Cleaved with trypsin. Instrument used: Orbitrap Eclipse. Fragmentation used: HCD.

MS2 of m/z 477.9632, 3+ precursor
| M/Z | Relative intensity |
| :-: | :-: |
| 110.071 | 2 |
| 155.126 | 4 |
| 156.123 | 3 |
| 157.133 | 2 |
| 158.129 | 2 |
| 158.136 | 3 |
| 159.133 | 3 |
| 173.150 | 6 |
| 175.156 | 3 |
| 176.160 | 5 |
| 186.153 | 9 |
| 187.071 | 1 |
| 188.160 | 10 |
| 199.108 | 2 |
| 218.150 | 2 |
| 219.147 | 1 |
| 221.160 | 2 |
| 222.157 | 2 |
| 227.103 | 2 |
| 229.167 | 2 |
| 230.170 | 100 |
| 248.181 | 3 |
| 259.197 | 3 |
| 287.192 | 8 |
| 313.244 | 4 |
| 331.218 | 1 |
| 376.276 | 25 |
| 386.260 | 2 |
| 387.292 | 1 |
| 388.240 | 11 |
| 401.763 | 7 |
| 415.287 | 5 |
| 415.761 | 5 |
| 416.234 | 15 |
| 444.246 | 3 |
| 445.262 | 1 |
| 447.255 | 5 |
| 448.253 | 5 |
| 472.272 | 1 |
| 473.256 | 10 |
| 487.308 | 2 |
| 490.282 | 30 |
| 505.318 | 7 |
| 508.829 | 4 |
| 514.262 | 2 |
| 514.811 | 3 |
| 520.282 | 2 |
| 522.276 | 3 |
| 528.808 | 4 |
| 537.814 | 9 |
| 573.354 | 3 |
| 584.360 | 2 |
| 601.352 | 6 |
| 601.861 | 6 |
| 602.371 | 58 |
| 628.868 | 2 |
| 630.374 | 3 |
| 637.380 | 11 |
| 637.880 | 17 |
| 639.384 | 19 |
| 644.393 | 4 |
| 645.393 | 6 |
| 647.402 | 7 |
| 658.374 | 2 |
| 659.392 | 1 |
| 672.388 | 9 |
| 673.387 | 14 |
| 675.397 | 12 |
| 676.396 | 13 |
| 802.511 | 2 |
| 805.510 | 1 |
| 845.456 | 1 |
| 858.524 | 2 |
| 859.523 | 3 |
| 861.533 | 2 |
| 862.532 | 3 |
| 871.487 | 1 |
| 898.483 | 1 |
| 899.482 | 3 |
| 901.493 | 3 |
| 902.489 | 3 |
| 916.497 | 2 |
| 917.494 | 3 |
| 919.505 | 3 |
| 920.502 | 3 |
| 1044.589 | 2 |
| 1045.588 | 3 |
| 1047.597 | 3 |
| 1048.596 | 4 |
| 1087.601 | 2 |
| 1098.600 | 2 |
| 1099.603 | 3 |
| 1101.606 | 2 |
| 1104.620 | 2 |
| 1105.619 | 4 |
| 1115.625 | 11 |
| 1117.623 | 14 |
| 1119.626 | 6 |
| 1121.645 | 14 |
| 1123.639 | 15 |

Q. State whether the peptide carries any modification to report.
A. Yes, record a TMT 6/10/11-plex tag on the N-terminus, a TMT 6/10/11-plex tag on K4 and a TMT 6/10/11-plex tag on K7.

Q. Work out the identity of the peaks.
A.
m/z 376.276: y1
m/z 505.318: y2
m/z 602.371: y3
m/z 508.829: y5^2
m/z 573.354: y6^2
m/z 287.192: b1
m/z 416.234: b2
m/z 473.256: b3
m/z 415.761: b4^2
m/z 528.808: b6^2
m/z 487.308: y2-H2O
m/z 584.360: y3-H2O
m/z 259.197: a1
m/z 388.240: a2
m/z 445.262: a3
m/z 230.170: cleaved tag

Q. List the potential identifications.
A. {"[TMT6plex]-GEGK[TMT6plex]PEK[TMT6plex]": 0.99}